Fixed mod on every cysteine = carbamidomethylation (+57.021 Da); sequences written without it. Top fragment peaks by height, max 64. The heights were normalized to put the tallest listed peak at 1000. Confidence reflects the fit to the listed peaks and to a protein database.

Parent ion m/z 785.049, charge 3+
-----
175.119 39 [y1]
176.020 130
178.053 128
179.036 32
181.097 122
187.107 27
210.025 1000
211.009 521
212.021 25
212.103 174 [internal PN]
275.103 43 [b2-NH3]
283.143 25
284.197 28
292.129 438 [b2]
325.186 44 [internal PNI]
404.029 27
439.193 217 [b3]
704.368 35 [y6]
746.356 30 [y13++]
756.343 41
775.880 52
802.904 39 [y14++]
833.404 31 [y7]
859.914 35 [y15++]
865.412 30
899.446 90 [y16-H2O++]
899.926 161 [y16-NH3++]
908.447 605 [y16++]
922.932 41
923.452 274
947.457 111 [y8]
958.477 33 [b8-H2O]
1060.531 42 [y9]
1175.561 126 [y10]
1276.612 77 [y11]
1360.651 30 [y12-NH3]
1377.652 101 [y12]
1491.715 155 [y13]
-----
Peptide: YQFVPNINTTDLNENSEKAR 99%
Modified residues: none
Theoretical neutral mass: 2352.1346 Da
Observed mass: 2352.125 Da
Stretches of unproven order: Y1-Q2, N15-A19

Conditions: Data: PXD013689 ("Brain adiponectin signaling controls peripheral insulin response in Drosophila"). The sample analysed here came from Drosophila melanogaster. Conditions of this sample: material: whole larvae lysate; extract: anti-Myc immunoprecipitation. The digesting enzyme was trypsin. Measurements were performed with Q Exactive as the instrument.